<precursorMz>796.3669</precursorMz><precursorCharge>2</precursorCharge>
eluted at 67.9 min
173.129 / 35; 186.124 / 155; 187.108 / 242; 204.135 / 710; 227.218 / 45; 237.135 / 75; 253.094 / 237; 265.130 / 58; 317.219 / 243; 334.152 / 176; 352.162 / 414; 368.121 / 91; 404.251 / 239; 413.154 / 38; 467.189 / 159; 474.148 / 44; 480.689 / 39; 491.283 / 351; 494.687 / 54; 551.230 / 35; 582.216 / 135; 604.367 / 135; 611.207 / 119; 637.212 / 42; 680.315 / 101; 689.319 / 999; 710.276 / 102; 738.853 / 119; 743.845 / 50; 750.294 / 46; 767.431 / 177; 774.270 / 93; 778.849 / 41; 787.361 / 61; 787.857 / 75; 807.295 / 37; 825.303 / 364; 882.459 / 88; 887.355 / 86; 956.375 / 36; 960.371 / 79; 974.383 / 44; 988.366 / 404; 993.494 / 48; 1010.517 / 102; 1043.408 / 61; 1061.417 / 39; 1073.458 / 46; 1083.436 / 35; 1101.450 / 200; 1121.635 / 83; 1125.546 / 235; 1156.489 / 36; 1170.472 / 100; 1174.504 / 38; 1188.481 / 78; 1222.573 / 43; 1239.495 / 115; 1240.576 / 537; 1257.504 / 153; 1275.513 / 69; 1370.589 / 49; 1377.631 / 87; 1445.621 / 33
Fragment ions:
186.12  y(2)-H2O
187.11  a(2)
204.14  y(2)
237.14  int(VH)
253.09  int(HD)
317.22  y(3)
334.15  b(3)-H2O
352.16  b(3)
368.12  int(HDD)
404.25  y(4)
413.15  b(7)^2+
467.19  b(4)
474.15  int(DDQD)
491.28  y(5)
494.69  b(8)^2+
551.23  b(9)^2+
582.22  b(5)
604.37  y(6)
680.32  y(12)-H2O^2+
689.32  y(12)^2+
710.28  b(6)
738.85  y(13)^2+
767.43  y(7)
787.36  parent-H2O^2+
787.86  parent-NH3^2+
807.30  b(7)-H2O
825.30  b(7)
882.46  y(8)
960.37  a(8)
988.37  b(8)
993.49  y(9)-NH3
1010.52  y(9)
1073.46  a(9)
1083.44  b(9)-H2O
1101.45  b(9)
1125.55  y(10)
1170.47  b(10)-H2O
1188.48  b(10)
1240.58  y(11)
1257.50  b(11)-H2O
1275.51  b(11)
1370.59  b(12)-H2O
1377.63  y(12)
1445.62  b(13)
Peptide: DVHDDQDYLSSLGK [0.99]
Matched intensity: 87%
Bonds covered: 13 of 13
From protein: Flotillin-1b isoform X1 (flot1b, A0AC58HF97)
Position in protein: 153-166
Observed mass: 1590.719 Da

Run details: Sampled organism(s): Danio rerio. Digest: trypsin. Fragmentation was done with HCD.